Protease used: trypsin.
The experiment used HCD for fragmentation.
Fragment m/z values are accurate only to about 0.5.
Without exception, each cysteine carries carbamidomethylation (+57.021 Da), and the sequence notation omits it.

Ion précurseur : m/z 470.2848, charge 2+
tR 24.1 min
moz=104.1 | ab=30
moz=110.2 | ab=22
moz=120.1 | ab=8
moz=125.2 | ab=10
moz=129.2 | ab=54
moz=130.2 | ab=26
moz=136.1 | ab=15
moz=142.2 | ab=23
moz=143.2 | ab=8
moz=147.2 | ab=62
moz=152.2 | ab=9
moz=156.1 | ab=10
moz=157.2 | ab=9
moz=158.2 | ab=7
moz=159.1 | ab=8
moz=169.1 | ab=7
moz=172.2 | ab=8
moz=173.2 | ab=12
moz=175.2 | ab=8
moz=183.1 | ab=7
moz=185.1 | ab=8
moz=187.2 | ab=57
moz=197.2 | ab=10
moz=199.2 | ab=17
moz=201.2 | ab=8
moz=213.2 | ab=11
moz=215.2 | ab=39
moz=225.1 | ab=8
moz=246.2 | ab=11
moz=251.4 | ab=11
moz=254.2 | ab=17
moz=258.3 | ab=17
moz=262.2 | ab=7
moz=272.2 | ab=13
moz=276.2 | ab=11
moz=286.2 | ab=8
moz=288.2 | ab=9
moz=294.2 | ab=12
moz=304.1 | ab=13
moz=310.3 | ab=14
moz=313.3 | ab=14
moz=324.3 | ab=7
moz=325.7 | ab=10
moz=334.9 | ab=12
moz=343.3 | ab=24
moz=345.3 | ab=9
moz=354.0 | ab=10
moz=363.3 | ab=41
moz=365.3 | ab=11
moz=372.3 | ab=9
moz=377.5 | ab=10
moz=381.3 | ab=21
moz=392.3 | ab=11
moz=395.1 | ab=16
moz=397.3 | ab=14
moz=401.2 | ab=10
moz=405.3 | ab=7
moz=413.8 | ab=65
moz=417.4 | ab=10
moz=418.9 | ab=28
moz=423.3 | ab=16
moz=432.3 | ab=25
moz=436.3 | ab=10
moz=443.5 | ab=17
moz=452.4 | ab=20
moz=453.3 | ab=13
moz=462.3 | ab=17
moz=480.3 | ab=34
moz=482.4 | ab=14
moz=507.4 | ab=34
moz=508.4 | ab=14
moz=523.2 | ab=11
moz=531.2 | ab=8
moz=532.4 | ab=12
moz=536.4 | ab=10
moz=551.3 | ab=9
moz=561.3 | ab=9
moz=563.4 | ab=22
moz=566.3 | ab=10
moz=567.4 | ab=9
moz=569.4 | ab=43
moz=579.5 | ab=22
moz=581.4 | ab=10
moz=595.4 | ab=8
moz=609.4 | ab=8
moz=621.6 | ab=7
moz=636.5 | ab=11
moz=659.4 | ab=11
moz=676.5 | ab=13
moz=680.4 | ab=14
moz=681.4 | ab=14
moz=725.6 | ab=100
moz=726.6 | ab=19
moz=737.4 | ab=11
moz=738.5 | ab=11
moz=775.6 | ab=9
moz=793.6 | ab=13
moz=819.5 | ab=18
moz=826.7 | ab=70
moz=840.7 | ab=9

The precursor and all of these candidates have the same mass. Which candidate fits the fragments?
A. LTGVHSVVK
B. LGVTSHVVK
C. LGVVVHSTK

The peptide is LTGVHSVVK (A). b and y ions matched to peaks: 17 for A, 10 for B and 7 for C.

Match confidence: 0.99
Annotation: [(110.2, "imm. H"), (129.2, "y1-H2O"), (147.2, "y1"), (187.2, "a2"), (197.2, "b2-H2O"), (215.2, "b2"), (246.2, "y2"), (254.2, "b3-H2O"), (272.2, "b3"), (334.9, "y6++"), (345.3, "y3"), (363.3, "y7++"), (413.8, "y8++"), (432.3, "y4"), (569.4, "y5"), (595.4, "b6"), (676.5, "b7-H2O"), (725.6, "y7"), (726.6, "y7 isotope"), (793.6, "b8"), (826.7, "y8")]